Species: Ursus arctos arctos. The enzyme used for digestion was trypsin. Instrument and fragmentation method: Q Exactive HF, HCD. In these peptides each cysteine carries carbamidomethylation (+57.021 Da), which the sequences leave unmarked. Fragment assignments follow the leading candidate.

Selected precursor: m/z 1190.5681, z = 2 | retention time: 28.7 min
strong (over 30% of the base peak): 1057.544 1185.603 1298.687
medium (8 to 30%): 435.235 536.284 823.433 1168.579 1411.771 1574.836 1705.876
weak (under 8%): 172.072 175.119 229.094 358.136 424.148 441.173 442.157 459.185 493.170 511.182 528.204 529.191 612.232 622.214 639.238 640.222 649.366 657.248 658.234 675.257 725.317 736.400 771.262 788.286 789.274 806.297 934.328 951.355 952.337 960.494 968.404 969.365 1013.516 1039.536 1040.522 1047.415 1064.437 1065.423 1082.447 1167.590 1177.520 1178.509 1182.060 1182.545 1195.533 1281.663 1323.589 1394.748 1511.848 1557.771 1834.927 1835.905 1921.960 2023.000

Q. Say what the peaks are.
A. 175.119 y1, 435.235 y3, 536.284 y4, 649.366 y5, 736.400 y6, 823.433 y7, 960.494 y8, 1057.544 y9, 1185.603 y10, 1298.687 y11, 1411.771 y12, 1574.836 y13, 1705.876 y14, 1834.927 y15, 1921.960 y16, 2023.000 y17, 172.072 b2, 229.094 b3, 358.136 b4, 459.185 b5, 675.257 b7, 806.297 b8, 969.365 b9, 1082.447 b10, 1195.533 b11, 1323.589 b12, 1039.536 y9-H2O, 1040.522 y9-NH3, 1167.590 y10-H2O, 1168.579 y10-NH3, 1281.663 y11-NH3, 1394.748 y12-NH3, 441.173 b5-H2O, 442.157 b5-NH3, 528.204 b6-H2O, 529.191 b6-NH3, 657.248 b7-H2O, 658.234 b7-NH3, 788.286 b8-H2O, 789.274 b8-NH3, 951.355 b9-H2O, 952.337 b9-NH3, 1064.437 b10-H2O, 1065.423 b10-NH3, 1177.520 b11-H2O, 1178.509 b11-NH3, 1182.060 p-NH3^2+

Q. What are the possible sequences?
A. NGGETSEMYLIQPHSSITPYR
Chance of being right: 99%

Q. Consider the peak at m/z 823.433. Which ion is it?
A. The peak at m/z 823.433 is assigned to y7, which represents the last 7 residues (SSITPYR), charge 1+.

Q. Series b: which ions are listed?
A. b2, b3, b4, b5, b7, b8, b9, b10, b11 and b12.

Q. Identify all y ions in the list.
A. y1, y3, y4, y5, y6, y7, y8, y9, y10, y11, y12, y13, y14, y15, y16 and y17.